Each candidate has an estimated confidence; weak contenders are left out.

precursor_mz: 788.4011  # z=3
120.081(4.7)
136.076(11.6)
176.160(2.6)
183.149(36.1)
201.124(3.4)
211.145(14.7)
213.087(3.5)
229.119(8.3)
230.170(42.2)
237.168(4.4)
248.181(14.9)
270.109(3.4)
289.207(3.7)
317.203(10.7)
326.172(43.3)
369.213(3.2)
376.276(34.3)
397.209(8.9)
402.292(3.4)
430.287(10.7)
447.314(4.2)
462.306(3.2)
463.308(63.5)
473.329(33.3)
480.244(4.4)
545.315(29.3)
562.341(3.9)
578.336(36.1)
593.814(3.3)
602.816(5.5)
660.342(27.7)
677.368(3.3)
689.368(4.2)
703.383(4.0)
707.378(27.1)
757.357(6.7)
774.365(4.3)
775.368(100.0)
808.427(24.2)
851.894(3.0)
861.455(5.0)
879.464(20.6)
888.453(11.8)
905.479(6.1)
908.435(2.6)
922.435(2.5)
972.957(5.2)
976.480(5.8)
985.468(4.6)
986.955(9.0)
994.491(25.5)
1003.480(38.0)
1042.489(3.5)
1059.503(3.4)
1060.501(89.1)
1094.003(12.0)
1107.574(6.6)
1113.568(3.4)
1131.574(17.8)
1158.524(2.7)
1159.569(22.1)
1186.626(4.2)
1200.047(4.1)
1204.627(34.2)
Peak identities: 376.276: y1 +K[TMT6plex], 463.308: y2 +S, 578.336: y3 +D, 707.378: y4 +E, 808.427: y5 +T, 879.464: y6 +A, 994.491: y7 +D, 1107.574: y8 +L, 1204.627: y9 +P, 602.816: y9^2, 317.203: b1 +[TMT6plex]-S, 430.287: b2 +L, 545.315: b3 +D, 660.342: b4 +D, 775.368: b5 +D, 888.453: b6 +L, 1003.480: b7 +D, 1060.501: b8 +G, 1159.569: b9 +V, 689.368: y4-H2O, 861.455: y6-H2O, 976.480: y7-H2O, 1186.626: y9-H2O, 593.814: y9-H2O^2, 757.357: b5-H2O, 985.468: b7-H2O, 1042.489: b8-H2O, 289.207: a1, 402.292: a2, 1131.574: a9, 183.149: PL-CO internal, 201.124: LD-CO internal, 211.145: PL internal, 229.119: LD internal, 326.172: PLD internal, 397.209: PLDA internal, 230.170: whole tag
Suggested sequence: [TMT6plex]-SLDDDLDGVPLDATEDSK[TMT6plex] (confidence 99%)
Elemental formula: C94[13C]8H165N21[15N]2O40 | Share of listed intensity explained: 84% | Taxon: Homo sapiens | Precursor neutral mass: 2362.181 Da

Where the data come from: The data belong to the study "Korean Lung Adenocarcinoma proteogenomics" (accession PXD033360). organism=Homo sapiens. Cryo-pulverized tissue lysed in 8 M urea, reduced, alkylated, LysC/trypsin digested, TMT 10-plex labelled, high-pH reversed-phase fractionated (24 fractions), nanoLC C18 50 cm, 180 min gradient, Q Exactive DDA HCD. The sample: material: lung tissue; clinical group: never-smoker lung adenocarcinoma without EGFR or ALK alteration; extract: tryptic peptides, high-pH reversed-phase fraction, global proteome; fraction: 2. Digestion protease: trypsin. Instrument: Q Exactive, HCD.